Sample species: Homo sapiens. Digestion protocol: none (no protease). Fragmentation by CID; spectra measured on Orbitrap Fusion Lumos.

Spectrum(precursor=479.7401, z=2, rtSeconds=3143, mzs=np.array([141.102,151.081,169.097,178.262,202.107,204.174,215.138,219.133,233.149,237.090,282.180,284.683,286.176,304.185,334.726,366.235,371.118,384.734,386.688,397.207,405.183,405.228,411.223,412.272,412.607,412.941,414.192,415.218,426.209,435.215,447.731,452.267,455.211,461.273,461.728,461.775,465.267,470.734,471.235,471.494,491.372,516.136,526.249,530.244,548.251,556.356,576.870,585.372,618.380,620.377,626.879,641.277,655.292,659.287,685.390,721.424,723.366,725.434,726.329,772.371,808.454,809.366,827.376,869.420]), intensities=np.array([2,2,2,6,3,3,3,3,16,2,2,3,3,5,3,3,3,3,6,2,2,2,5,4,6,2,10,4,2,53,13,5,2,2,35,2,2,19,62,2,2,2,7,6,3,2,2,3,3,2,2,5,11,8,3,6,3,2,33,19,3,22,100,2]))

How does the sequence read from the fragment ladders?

The precursor at m/z 479.7401, charge 2+, has a neutral mass of 957.466 Da.

The y ladder begins at 19.018 (water plus a proton) and is read from the C-terminus:
y2 233.149: +214.131 = possibly L/I + T (order not shown)
y3 304.185: +71.036 = A
y5 548.251: +244.066 = possibly D + E (order not shown)
Subtract the last y ion from the whole peptide (MH+): 410.22 = an open gap

Here is the b series, read from the N-terminus and starting from a proton (1.007):
b2 169.097: +168.090 = possibly A + P (order not shown)
b3 282.180: +113.083 = L/I
b4 411.223: +129.043 = E
b5 526.249: +115.026 = D
b6 655.292: +129.043 = E
b7 726.329: +71.037 = A
b8 827.376: +101.047 = T
From the end of the b ladder to the whole peptide (MH+, less water): 113.09 = L/I

Partial sequence: [168.090 Da]LEDEATL. L = Leu or Ile.

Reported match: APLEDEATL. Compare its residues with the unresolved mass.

- AP: calculated 168.090, observed 168.090
Its calculated mass is 957.465 Da, and the precursor gives 957.466.

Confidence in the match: 0.99
Marked peaks: 141.10 (a2), 169.10 (b2), 215.14 (y2-H2O), 233.15 (y2), 282.18 (b3), 286.18 (y3-H2O), 304.19 (y3), 411.22 (b4), 415.22 (y4-H2O), 455.21 (PLED internal), 470.73 (precursor-H2O^2+), 526.25 (b5), 530.24 (y5-H2O), 548.25 (y5), 655.29 (b6), 659.29 (y6-H2O), 726.33 (b7), 772.37 (y7-H2O), 809.37 (b8-H2O), 827.38 (b8), 869.42 (y8-H2O)